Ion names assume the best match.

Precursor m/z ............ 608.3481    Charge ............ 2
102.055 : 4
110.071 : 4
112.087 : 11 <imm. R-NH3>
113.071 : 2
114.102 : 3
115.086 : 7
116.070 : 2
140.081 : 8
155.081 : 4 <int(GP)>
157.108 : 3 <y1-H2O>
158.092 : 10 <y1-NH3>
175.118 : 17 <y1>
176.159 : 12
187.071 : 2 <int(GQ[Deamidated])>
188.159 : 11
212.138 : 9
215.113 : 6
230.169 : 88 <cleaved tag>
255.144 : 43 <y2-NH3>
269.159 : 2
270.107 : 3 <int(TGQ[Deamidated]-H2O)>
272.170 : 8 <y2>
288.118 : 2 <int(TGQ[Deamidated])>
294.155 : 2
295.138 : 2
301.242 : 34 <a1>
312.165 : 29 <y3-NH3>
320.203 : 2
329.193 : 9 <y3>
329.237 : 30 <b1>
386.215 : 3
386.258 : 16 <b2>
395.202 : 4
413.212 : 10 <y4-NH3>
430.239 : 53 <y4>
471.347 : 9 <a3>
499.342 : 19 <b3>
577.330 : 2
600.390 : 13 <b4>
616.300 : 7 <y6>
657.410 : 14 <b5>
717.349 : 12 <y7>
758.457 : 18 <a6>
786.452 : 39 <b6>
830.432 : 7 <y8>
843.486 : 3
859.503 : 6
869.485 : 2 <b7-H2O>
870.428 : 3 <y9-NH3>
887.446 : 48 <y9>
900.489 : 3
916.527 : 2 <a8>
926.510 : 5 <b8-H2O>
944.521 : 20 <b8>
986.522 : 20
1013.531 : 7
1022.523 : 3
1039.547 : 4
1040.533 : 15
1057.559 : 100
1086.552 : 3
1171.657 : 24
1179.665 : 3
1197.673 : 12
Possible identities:
#1 [TMT6plex]-VGLTGQ[Deamidated]TGPR [0.99]
Mods: a TMT 6/10/11-plex tag on the N-terminus and deamidation on Q6
Monoisotopic mass: 1214.6822 Da
Protein match: Uncharacterized protein (NEMVEDRAFT_v1g204742, A7S046)
Location: 269-278

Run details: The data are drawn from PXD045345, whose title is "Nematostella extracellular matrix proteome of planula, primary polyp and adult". Organism of origin: Nematostella vectensis. The sample: material: decellularized mesoglea (extracellular matrix). Digestion was done with trypsin. Which instrument? Q Exactive.